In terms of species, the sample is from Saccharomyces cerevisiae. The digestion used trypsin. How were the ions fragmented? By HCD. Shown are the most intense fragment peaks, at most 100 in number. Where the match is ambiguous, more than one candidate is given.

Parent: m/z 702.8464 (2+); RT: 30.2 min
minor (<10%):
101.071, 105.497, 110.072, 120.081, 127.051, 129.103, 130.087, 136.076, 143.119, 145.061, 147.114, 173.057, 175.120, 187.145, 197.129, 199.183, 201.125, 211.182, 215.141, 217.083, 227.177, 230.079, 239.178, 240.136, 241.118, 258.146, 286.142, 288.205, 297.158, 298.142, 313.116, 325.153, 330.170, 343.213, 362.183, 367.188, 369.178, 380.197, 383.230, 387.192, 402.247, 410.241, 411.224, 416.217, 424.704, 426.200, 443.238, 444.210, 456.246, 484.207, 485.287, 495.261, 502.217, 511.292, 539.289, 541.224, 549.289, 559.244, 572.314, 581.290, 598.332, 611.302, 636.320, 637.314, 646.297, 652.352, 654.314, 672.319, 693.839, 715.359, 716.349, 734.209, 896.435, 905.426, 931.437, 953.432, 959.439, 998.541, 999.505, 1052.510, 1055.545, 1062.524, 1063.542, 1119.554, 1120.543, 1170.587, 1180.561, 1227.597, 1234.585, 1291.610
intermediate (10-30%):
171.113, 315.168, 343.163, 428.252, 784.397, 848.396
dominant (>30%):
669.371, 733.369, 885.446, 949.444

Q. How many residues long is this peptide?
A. It has 13 residues.

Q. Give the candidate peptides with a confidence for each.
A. LGN[+0.9840]GITDPSM[+15.9949]NIR 99%

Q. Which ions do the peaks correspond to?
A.
143.119 → a2
145.061 → int. GN[+0.9840]-CO
171.113 → b2
173.057 → int. GN[+0.9840]
175.120 → y1
187.145 → int. IT-CO
197.129 → int. IT-H2O
215.141 → int. IT
217.083 → int. TD
230.079 → int. GN[+0.9840]G
258.146 → a3
286.142 → b3
288.205 → y2
315.168 → a4
325.153 → b4-H2O
330.170 → int. ITD
343.163 → b4
367.188 → y6 2+
387.192 → int. N[+0.9840]GIT
402.247 → y3
424.704 → y7 2+
428.252 → a5
456.246 → b5
485.287 → y4-CH4SO
539.289 → b6-H2O
549.289 → y4
572.314 → y5-CH4SO
636.320 → y5
646.297 → y12 2+
654.314 → b7-H2O
669.371 → y6-CH4SO
672.319 → b7
693.839 → precursor-H2O 2+
715.359 → y6-H2O
716.349 → y6-NH3
733.369 → y6
784.397 → y7-CH4SO
848.396 → y7
885.446 → y8-CH4SO
931.437 → y8-H2O
949.444 → y8
1055.545 → y10-CH4SO
1062.524 → y9
1119.554 → y10
1170.587 → y11-CH4SO
1227.597 → y12-CH4SO
1234.585 → y11
1291.610 → y12